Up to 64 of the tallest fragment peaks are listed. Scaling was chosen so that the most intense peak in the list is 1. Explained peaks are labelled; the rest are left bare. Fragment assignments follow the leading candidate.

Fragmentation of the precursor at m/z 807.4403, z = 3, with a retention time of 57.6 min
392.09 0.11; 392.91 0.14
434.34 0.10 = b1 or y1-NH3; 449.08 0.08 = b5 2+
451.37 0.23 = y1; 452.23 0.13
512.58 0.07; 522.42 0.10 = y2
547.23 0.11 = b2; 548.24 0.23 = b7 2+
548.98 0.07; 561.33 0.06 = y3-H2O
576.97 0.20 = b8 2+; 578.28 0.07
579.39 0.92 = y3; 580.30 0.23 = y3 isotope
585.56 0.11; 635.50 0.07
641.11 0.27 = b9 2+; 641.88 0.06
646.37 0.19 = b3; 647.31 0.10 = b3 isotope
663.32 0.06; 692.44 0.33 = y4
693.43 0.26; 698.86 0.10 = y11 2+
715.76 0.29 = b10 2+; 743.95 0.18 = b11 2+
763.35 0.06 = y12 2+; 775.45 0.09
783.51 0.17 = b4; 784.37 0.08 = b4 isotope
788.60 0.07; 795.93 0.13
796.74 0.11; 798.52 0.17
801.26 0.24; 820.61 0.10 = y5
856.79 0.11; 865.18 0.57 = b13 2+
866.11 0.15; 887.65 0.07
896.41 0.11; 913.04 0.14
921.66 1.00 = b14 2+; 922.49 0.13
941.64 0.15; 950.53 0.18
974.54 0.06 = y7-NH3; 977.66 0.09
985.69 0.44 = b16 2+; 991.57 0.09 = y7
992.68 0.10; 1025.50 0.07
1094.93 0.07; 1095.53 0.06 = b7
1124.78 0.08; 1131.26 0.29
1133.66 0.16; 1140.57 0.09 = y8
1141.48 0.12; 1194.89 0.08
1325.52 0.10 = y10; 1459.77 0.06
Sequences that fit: {"[+304.2071]-EIVHIQAGQC[+45.9877]GNQIGAK[+304.2071]": "50%", "[+304.2071]-EIVHLQAGQC[+45.9877]GNQIGAK[+304.2071]": "50%"}

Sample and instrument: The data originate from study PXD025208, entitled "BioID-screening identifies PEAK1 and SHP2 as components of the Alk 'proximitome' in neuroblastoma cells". Sample species: Homo sapiens. Conditions of this sample: strain: neuroblastoma cell line expressing inducible ALK-BirA*; material: cells; extract: streptavidin pull-down of biotinylated proteins. Proteins were proteolysed with trypsin. Instrument: Orbitrap Fusion Lumos, CID. MS2 resolution: low (0.5 m/z tolerance).